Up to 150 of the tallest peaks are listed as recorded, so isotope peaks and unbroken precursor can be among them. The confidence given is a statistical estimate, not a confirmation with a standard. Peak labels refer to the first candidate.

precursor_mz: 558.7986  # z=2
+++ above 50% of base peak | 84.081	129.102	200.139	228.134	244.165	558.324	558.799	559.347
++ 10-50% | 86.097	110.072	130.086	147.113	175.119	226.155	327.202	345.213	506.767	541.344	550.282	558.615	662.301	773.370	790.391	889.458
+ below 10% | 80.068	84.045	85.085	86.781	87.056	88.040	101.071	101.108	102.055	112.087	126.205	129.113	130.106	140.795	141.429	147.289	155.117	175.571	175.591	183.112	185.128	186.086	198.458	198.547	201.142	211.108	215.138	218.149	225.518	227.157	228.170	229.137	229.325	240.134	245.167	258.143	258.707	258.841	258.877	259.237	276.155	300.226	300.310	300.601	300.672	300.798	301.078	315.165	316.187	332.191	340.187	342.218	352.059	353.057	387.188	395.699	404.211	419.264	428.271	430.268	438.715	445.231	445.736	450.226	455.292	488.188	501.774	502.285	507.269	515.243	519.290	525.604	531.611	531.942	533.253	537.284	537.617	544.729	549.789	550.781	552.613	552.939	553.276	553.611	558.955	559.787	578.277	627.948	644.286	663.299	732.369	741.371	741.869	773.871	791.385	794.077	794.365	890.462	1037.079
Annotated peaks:
y1+	147.113
y2+	276.155
y3+	404.211
y4+	533.253
y5+	662.301
y6+	790.391
y6++	395.699
y7+	889.458
y7++	445.231
y8++	501.774
b2+	228.134
b3+	327.202
b4+	455.292
y1-H2O+	129.102
y1-NH3+	130.086
y2-H2O+	258.143
y3-NH3+	387.188
y4-H2O+	515.243
y5-H2O+	644.286
y6-NH3+	773.370
b2-NH3+	211.108
a1+	87.056
a2+	200.139
precursor-H2O++	549.789
precursor-NH3++	550.282
precursor++	558.799
imm(E-H2O)	84.045
imm(K-NH3)	84.081
imm(L/I)	86.097
imm(Q)	101.071
imm(K)	101.108
imm(E)	102.055
imm(K-NH3) iso1	85.085
y1-H2O+ iso1	130.106
a2+ iso1	201.142
b2+ iso1	229.137
y7++ iso1	445.736
precursor-NH3++ iso1	550.781
y5+ iso1	663.299
y7+ iso1	890.462
Putative peptide: NLVKEEQEK 0.99
Precursor error: +0.4 ppm; Explained intensity: 51%; Bond coverage: 8 of 8; Organism: Homo sapiens

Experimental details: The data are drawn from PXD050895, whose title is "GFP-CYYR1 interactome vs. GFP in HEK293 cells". The sample was taken from Homo sapiens. The study asks which proteins interact with the previously uncharacterised protein CYYR1. HEK293 cells were transfected with GFP-CYYR1 or GFP alone, and lysates were purified on GFP-Trap resin and compared by label-free quantitative proteomics, with five biological replicates per condition. Sample conditions: strain: HEK293; material: cell lysate; extract: GFP-Trap affinity pull-down. Protease for the digest: trypsin. Mass spectrometer Q Exactive HF-X, fragmentation HCD.